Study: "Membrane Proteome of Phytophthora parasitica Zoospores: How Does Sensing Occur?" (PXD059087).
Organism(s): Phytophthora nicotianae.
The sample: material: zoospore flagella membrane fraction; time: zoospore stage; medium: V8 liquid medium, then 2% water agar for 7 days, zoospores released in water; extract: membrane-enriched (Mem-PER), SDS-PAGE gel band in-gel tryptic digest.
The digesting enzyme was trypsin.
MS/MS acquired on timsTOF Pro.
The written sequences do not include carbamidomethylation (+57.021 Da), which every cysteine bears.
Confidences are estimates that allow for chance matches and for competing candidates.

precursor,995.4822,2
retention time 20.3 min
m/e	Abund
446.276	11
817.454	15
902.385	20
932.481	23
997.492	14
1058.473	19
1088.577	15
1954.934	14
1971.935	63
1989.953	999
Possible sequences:
* IADGDNSTQGVDSNGIITGR 0.60
Neutral mass: 1988.950 Da
Annotated peaks: 446.276 is y(4); 817.454 is y(8); 902.385 is b(9); 932.481 is y(9); 1058.473 is b(11); 1088.577 is y(11); 1989.953 is prec